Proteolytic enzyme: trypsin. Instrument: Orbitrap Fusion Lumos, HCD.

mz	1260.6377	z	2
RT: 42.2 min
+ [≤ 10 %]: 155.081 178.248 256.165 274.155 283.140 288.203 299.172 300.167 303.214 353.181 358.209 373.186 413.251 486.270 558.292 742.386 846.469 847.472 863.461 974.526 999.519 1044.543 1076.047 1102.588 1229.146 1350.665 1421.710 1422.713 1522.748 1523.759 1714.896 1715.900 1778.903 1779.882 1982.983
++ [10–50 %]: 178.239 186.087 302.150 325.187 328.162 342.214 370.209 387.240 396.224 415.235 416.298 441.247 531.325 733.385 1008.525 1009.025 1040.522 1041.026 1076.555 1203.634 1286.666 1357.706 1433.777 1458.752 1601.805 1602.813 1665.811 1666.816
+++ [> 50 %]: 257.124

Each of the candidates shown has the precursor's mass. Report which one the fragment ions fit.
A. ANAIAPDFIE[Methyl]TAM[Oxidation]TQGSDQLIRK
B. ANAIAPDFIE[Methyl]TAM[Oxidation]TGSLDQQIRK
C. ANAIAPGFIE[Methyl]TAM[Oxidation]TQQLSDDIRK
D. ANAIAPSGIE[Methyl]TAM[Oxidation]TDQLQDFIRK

Final answer: C, ANAIAPGFIE[Methyl]TAM[Oxidation]TQQLSDDIRK. Matched fragment ions of the b and y series: 9 for A, 9 for B, 21 for C and 9 for D.

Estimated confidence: 90%
Ions assigned: 155.08 PG internal | 186.09 b2 | 256.17 AIA internal | 257.12 b3 | 299.17 NAI internal | 302.15 PGF internal | 303.21 y2 | 342.21 a4 | 353.18 b4-NH3 | 370.21 b4 | 373.19 APGF internal | 413.25 a5 | 415.24 PGFI internal | 416.30 y3 | 441.25 b5 | 531.33 y4 | 558.29 PGFIE[Methyl] internal | 733.39 y6 | 742.39 b8 | 846.47 y7 | 974.53 y8 | 1008.53 y18-CH4SO^2 | 1009.03 y18-CH4SO^2 iso1 | 1040.52 y18^2 | 1041.03 y18^2 iso1 | 1076.05 y19^2 | 1076.56 y19^2 iso1 | 1102.59 y9 | 1203.63 y10 | 1286.67 y11-CH4SO | 1350.67 y11 | 1357.71 y12-CH4SO | 1421.71 y12 | 1422.71 y12 iso1 | 1458.75 y13-CH4SO | 1522.75 y13 | 1523.76 y13 iso1 | 1601.81 y14-CH4SO | 1602.81 y14-CH4SO iso1 | 1665.81 y14 | 1666.82 y14 iso1 | 1714.90 y15-CH4SO | 1715.90 y15-CH4SO iso1 | 1778.90 y15 | 1982.98 y17